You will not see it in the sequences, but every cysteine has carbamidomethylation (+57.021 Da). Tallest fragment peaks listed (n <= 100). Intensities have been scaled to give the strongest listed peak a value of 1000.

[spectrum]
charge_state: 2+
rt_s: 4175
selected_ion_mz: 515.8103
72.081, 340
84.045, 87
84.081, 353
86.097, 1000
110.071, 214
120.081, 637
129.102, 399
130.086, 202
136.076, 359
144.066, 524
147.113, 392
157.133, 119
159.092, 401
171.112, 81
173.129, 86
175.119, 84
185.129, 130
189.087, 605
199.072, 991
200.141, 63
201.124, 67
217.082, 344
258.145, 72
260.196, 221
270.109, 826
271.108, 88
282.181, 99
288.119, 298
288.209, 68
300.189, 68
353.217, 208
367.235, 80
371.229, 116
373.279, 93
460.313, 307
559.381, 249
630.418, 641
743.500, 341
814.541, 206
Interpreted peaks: y1 at 147.113; y2 at 260.196; y3 at 373.279; y4 at 460.313; y5 at 559.381; y6 at 630.418; y7 at 743.500; y8 at 814.541; b2 at 217.082; b3 at 288.119; y1-H2O at 129.102; y1-NH3 at 130.086; b2-H2O at 199.072; b3-H2O at 270.109; a2 at 189.087; internal AL-CO at 157.133; internal AV at 171.112; internal SL-CO at 173.129; internal AL at 185.129; internal SL at 201.124; internal AVS at 258.145; internal VSL-H2O at 282.181; internal VSL at 300.189; internal LAVS at 371.229; immonium V at 72.081; immonium K-NH3 at 84.081; immonium L/I at 86.097
Top candidate: DTALAVSLIK (firm, 99%)
Modifications: none
Measured neutral mass: 1029.606 Da
Order taken from the database: D1-T2

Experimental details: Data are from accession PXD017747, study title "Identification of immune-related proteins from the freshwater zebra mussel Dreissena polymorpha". Sampled organism(s): Dreissena polymorpha. Digestion protease: trypsin. Mass spectrometer used: Q Exactive HF.